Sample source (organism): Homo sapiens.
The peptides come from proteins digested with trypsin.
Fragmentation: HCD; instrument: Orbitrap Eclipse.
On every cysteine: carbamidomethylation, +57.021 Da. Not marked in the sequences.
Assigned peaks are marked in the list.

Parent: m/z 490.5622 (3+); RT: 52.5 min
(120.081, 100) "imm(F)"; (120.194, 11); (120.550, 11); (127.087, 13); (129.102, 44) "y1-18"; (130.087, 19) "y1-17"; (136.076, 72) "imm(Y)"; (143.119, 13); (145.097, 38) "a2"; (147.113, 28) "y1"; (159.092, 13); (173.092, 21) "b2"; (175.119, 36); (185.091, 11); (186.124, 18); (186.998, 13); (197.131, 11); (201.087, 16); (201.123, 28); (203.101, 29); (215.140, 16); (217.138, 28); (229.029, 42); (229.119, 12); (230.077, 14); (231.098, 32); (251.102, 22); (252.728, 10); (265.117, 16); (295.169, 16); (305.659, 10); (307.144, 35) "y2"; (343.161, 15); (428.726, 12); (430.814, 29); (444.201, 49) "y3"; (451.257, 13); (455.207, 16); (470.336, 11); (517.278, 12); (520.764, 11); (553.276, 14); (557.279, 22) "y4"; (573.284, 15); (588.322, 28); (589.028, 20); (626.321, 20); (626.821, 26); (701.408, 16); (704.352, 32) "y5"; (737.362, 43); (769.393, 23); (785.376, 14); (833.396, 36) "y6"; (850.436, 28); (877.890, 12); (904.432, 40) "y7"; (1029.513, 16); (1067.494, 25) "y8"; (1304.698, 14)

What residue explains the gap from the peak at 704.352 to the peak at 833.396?
Taking the difference yields 129.044, in agreement with glutamate (E), residue mass 129.043.

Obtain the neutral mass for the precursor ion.
Mass (neutral) 1468.665 Da, computed as (m/z − 1.00728) × 3.

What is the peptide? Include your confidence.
{"ATTEYAEFLHCK": "99%"}

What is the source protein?
Dynamin-1 (DNM1, Q05193), residues 76 to 87.

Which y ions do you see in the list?
y1, y2, y3, y4, y5, y6, y7 and y8.

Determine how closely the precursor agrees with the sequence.
Theoretical m/z = 490.5625, thus error = -0.6 ppm.

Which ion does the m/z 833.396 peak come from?
The ion y6 accounts for m/z 833.396: the last 6 residues (EFLHCK), charge 1+.